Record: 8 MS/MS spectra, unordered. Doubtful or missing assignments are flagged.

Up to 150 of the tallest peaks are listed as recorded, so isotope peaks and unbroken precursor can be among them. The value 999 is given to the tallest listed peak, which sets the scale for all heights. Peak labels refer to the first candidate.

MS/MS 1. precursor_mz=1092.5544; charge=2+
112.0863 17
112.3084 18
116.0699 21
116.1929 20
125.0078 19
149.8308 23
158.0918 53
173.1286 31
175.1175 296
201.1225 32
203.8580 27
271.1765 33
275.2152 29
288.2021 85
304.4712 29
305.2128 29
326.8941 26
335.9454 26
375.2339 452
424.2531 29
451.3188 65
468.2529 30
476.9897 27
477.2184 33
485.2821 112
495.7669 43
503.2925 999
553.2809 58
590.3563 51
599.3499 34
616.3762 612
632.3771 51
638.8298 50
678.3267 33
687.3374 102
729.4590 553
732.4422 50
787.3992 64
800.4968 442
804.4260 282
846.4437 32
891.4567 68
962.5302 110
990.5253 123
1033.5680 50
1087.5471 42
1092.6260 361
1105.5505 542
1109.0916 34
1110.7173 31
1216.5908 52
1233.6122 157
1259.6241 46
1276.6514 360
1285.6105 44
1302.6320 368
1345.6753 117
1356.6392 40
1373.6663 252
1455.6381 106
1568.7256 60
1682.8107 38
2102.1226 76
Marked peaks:
175.1175  y1+
288.2021  y2+
375.2339  y3+
503.2925  y4+
616.3762  y5+
729.4590  y6+
800.4968  y7+
632.3771  b3+
804.4260  b5+
891.4567  b6+
990.5253  b7+
1105.5505  b8+
553.2809  b8++
1233.6122  b9+
158.0918  y1-NH3+
271.1765  y2-NH3+
485.2821  y4-H2O+
599.3499  y5-NH3+
787.3992  b5-NH3+
1087.5471  b8-H2O+
1216.5908  b9-NH3+
962.5302  a7+
173.1286  internal SI-CO
201.1225  internal SI
112.0863  imm R-NH3
305.2128  intact tag
Putative peptide: [+304.2071]-GNRGDSVDQC[+45.9877]ALIQSIR isolated at M+2 - very likely, 90%

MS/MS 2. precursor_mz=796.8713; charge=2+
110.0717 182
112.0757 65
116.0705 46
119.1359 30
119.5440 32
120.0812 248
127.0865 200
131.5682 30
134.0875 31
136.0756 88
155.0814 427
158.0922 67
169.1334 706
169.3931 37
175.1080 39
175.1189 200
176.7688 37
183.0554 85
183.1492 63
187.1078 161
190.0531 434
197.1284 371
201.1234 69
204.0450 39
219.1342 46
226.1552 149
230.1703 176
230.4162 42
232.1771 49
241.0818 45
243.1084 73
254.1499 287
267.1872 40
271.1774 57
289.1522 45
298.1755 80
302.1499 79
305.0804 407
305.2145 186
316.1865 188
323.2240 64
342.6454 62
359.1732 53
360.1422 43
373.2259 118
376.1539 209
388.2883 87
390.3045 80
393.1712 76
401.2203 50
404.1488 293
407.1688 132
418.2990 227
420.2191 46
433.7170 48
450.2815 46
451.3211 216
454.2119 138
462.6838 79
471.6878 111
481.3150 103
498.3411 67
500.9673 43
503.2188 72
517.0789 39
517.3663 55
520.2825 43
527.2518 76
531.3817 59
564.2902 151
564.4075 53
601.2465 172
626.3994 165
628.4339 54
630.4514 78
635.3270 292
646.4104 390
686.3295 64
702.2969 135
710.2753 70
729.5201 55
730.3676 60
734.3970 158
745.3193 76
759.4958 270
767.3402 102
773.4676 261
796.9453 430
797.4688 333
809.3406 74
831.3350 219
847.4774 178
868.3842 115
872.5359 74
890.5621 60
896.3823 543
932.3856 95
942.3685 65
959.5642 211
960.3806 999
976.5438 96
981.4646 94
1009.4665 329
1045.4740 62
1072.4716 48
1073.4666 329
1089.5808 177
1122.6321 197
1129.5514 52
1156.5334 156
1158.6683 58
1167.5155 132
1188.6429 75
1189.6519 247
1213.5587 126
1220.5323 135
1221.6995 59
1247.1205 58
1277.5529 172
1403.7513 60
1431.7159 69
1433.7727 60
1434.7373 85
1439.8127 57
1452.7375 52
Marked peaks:
219.1342  y2+
316.1865  y3+
454.2119  b1+
601.2465  b2+
702.2969  b3+
831.3350  b4+
960.3806  b5+
1073.4666  b6+
1220.5323  b7+
1277.5529  b8+
201.1234  y2-H2O+
298.1755  y3-H2O+
767.3402  b4-CH4SO+
896.3823  b5-CH4SO+
942.3685  b5-H2O+
1009.4665  b6-CH4SO+
1156.5334  b7-CH4SO+
1213.5587  b8-CH4SO+
932.3856  a5+
1045.4740  a6+
120.0812  imm F
305.2145  intact tag
Putative peptide: [+304.2071]-C[+45.9877]M[+15.9949]TEEIFGPVT - very likely, 90%

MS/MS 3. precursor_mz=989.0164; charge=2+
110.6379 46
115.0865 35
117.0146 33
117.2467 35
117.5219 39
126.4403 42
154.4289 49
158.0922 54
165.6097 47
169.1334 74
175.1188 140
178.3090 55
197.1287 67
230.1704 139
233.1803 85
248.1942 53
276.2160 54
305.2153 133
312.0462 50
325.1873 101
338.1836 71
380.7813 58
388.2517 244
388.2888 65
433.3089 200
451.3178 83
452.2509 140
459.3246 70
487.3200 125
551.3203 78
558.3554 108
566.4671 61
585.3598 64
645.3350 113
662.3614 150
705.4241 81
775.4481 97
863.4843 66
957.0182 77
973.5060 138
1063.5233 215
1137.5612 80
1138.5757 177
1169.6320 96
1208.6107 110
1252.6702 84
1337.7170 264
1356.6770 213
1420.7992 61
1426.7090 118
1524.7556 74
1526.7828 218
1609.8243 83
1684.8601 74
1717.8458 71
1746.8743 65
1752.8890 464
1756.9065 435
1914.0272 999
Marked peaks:
175.1188  y1+
338.1836  y2+
662.3614  y5+
775.4481  y6+
1137.5612  y9+
1208.6107  y10+
1426.7090  y12+
452.2509  b1+
551.3203  b2+
158.0922  y1-NH3+
645.3350  y5-NH3+
1063.5233  y8-NH3+
487.3200  b2-CH4SO+
558.3554  b3-CH4SO+
705.4241  b4-CH4SO+
957.0182  prec-CH4SO++
305.2153  intact tag
Putative peptide: (+304.21)-M(+15.99)VAFAGW(+31.99)SLPVQYR - very likely, 85%

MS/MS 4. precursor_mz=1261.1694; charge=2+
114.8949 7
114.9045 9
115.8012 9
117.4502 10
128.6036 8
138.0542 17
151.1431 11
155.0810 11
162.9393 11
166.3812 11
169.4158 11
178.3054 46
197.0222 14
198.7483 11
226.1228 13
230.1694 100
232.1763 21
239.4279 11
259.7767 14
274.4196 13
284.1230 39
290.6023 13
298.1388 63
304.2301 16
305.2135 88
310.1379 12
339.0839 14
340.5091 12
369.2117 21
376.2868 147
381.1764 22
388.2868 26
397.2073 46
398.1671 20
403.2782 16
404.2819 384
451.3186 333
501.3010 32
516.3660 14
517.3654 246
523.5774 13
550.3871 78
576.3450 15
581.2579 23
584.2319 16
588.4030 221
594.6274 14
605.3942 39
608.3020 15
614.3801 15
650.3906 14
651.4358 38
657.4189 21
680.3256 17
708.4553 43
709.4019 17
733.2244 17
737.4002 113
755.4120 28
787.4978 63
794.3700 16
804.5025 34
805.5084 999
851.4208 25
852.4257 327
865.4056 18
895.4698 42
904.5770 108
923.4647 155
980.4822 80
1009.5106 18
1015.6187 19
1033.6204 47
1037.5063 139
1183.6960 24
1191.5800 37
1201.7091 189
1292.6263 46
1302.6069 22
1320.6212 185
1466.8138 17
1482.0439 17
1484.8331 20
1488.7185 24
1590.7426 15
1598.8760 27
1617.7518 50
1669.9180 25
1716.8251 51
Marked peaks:
451.3186  y1+
550.3871  y2+
651.4358  y3+
708.4553  y4+
805.5084  y5+
904.5770  y6+
1033.6204  y7+
1201.7091  y9+
1484.8331  y12+
1598.8760  y14+
1669.9180  y15+
404.2819  b1+
517.3654  b2+
588.4030  b3+
737.4002  b4+
852.4257  b5+
923.4647  b6+
980.4822  b7+
1037.5063  b8+
1191.5800  b10+
1320.6212  b11+
1488.7185  b13+
1617.7518  b14+
1716.8251  b15+
787.4978  y5-H2O+
1183.6960  y9-H2O+
1466.8138  y12-H2O+
1302.6069  b11-H2O+
376.2868  a1+
709.4019  a4+
895.4698  a6+
1009.5106  a8+
1292.6263  a11+
155.0810  internal GP
284.1230  internal PGE
298.1388  internal EPA
381.1764  internal PGEP
397.2073  internal PAEV
581.2579  internal PGEPAE
305.2135  intact tag
Putative peptide: [+304.2071]-VLAC[+45.9877]N[+0.9840]AGGPGEPAEVPGTVK[+304.2071] - very likely, 90%

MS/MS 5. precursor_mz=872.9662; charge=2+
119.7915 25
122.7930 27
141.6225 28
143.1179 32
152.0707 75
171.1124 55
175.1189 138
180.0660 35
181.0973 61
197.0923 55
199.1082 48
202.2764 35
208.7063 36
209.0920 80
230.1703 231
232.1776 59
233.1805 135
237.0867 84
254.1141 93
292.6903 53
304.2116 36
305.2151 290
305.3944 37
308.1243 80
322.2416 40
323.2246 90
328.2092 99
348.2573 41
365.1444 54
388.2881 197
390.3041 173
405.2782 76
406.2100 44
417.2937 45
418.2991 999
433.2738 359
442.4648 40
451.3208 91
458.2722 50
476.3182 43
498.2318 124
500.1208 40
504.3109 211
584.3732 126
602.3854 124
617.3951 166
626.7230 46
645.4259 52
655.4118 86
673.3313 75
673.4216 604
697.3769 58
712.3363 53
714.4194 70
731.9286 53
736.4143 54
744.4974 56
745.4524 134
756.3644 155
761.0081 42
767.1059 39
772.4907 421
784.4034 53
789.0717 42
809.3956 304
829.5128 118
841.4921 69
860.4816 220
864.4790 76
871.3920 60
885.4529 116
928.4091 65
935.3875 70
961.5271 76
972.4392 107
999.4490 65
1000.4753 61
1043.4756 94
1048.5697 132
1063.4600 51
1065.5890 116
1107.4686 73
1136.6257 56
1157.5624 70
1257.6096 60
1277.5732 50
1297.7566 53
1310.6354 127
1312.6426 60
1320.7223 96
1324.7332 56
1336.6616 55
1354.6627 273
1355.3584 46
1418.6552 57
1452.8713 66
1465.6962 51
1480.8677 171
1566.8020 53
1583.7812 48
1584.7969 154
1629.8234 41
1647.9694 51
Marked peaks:
697.3769  y3+
784.4034  y4+
885.4529  y5+
1000.4753  y6+
1312.6426  y9+
433.2738  b1+
504.3109  b2+
617.3951  b3+
745.4524  b4+
860.4816  b5+
961.5271  b6+
1048.5697  b7+
1480.8677  b8+
731.9286  b8-H2O++
405.2782  a1+
476.3182  a2+
1452.8713  a8+
305.2151  intact tag
Putative peptide: [+304.2071]-QALQDTSK[+304.2071]PC[+45.9877] - very likely, 90%

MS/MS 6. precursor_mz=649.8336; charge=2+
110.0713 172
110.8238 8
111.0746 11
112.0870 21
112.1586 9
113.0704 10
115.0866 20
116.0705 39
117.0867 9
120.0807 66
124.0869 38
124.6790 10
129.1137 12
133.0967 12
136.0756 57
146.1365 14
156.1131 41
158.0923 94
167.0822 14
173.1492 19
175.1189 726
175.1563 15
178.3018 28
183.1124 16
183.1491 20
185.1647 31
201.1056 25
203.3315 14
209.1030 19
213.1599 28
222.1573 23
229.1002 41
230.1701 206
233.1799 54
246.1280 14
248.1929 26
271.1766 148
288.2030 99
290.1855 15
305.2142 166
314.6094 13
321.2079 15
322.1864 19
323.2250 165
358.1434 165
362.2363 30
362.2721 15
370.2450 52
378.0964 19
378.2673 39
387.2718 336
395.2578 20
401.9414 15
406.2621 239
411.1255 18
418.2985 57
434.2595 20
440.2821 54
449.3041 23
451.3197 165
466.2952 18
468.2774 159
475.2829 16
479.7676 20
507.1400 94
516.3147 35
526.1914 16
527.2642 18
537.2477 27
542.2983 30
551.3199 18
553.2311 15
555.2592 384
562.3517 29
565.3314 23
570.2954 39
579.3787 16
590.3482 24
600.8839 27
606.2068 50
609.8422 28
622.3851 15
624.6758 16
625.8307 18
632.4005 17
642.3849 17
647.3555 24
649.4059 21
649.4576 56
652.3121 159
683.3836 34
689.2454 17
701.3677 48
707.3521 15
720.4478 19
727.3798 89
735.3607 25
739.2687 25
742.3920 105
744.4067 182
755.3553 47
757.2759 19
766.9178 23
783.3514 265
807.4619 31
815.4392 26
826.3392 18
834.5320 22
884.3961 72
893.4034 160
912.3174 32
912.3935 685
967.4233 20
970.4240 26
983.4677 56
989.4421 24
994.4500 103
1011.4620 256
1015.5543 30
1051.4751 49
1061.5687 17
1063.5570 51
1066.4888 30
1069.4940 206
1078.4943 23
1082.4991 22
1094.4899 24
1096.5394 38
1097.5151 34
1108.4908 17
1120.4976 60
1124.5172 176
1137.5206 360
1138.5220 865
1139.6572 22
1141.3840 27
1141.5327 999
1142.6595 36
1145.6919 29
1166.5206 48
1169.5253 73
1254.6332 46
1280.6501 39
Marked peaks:
175.1189  y1+
288.2030  y2+
387.2718  y3+
516.3147  y4+
647.3555  y5+
744.4067  y6+
893.4034  y7+
406.2621  b1+
555.2592  b2+
652.3121  b3+
783.3514  b4+
912.3935  b5+
1011.4620  b6+
158.0923  y1-NH3+
271.1766  y2-NH3+
370.2450  y3-NH3+
727.3798  y6-NH3+
537.2477  b2-H2O+
378.2673  a1+
527.2642  a2+
755.3553  a4+
884.3961  a5+
983.4677  a6+
358.1434  internal PME
378.0964  internal C[+45.9877]PM
507.1400  internal C[+45.9877]PME
570.2954  internal PMEVL
112.0870  imm R-NH3
129.1137  imm R
305.2142  intact tag
Putative peptide: [+304.2071]-TC[+45.9877]PMEVLR - very likely, 90%

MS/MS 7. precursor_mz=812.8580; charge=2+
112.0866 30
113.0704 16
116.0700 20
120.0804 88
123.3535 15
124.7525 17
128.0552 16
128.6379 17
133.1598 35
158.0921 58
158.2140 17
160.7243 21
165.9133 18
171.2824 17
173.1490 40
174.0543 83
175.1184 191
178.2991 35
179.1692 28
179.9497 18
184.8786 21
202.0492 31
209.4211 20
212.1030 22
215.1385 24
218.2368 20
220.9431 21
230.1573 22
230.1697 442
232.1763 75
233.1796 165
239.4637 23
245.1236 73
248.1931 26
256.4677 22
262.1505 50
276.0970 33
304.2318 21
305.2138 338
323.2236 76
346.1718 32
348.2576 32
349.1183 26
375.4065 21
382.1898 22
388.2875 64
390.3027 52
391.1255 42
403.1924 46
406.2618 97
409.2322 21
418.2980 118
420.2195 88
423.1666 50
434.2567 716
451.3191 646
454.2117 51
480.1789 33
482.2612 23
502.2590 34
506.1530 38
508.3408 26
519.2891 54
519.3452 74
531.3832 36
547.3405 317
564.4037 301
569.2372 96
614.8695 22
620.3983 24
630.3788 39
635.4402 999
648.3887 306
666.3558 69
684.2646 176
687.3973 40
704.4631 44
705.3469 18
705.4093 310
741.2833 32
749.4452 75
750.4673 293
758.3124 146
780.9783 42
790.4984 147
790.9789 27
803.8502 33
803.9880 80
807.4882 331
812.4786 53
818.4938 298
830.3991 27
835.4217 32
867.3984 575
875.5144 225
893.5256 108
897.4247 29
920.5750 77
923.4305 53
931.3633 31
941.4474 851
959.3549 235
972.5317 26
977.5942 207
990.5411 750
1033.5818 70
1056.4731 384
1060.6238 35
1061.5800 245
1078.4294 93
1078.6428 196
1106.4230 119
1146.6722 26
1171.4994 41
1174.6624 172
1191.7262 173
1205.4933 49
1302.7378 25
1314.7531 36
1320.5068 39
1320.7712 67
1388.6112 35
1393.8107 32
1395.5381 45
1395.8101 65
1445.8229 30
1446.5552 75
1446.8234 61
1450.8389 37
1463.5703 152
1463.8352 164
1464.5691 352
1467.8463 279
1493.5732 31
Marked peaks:
175.1184  y1+
262.1505  y2+
420.2195  y4+
519.2891  y5+
666.3558  y6+
941.4474  y8+
1056.4731  y9+
1171.4994  y10+
454.2117  b1+
569.2372  b2+
684.2646  b3+
741.2833  b4+
959.3549  b5+
1106.4230  b6+
1205.4933  b7+
158.0921  y1-NH3+
245.1236  y2-NH3+
346.1718  y3-NH3+
403.1924  y4-NH3+
502.2590  y5-NH3+
867.3984  y7-NH3+
923.4305  y8-H2O+
931.3633  a5+
1078.4294  a6+
803.8502  prec-H2O++
391.1255  internal DGW[+31.9898]
423.1666  internal GW[+31.9898]F
506.1530  internal DDGW[+31.9898]
112.0866  imm R-NH3
120.0804  imm F
305.2138  intact tag
Putative peptide: [+304.2071]-C[+45.9877]DDGW[+31.9898]FVGTSR - toss-up, 40%

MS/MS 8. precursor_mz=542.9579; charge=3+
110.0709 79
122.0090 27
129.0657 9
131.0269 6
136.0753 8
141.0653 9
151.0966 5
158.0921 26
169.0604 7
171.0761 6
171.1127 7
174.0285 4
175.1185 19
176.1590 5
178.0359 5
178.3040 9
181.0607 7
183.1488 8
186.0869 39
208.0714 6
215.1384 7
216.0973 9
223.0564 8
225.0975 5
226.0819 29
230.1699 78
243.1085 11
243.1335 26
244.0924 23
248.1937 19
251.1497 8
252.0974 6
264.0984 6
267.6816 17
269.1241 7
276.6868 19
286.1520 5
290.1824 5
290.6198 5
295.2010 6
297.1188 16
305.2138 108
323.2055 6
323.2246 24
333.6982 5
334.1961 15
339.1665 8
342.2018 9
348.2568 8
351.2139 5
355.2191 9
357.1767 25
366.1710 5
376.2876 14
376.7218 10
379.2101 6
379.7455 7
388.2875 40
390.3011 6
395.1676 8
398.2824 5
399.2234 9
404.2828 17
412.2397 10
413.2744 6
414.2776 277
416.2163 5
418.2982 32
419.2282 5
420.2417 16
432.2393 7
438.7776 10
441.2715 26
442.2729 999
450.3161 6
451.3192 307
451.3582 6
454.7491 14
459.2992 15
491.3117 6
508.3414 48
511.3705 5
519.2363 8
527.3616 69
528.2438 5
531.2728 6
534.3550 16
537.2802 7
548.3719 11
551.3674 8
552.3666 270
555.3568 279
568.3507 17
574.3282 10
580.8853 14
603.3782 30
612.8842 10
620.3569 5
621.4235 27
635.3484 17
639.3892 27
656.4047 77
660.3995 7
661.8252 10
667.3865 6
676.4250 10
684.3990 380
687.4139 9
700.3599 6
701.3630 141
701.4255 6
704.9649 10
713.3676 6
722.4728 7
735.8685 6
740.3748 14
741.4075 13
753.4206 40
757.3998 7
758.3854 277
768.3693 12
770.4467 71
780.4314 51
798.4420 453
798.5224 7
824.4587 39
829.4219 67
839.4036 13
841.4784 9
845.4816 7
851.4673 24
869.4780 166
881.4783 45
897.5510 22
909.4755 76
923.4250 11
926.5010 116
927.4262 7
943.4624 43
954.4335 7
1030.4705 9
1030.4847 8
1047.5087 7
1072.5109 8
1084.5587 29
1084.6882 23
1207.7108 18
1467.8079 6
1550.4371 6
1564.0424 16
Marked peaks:
451.3192  y1+
552.3666  y2+
276.6868  y2++
701.3630  y3+
758.3854  y4+
829.4219  y5+
943.4624  y6+
1072.5109  y7+
442.2729  b1+
555.3568  b2+
684.3990  b3+
798.4420  b4+
869.4780  b5+
926.5010  b6+
534.3550  y2-H2O+
267.6816  y2-H2O++
740.3748  y4-H2O+
528.2438  y7-NH3++
333.6982  b3-H2O++
780.4314  b4-H2O+
851.4673  b5-H2O+
909.4755  b6-NH3+
454.7491  b6-H2O++
414.2776  a1+
527.3616  a2+
656.4047  a3+
770.4467  a4+
841.4784  a5+
537.2802  prec-NH3+++
129.0657  internal AG
158.0921  internal NA-CO
186.0869  internal NA
215.1384  internal LE-CO
216.0973  internal EN-CO
226.0819  internal EN-H2O
243.1085  internal NAG
243.1335  internal LE
244.0924  internal EN
339.1665  internal LEN-H2O
357.1767  internal LEN
110.0709  imm H
305.2138  intact tag
Putative peptide: [+304.2071]-HLENAGC[+45.9877]TK[+304.2071] - very likely, 90%

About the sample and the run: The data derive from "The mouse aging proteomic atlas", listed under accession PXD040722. The sample was taken from Mus musculus. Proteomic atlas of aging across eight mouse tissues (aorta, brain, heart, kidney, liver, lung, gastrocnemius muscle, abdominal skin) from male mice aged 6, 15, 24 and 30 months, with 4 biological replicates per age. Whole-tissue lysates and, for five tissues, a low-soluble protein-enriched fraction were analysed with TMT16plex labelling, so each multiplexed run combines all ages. Peptides were generated by digestion with trypsin. MS/MS acquired on Orbitrap Fusion Lumos.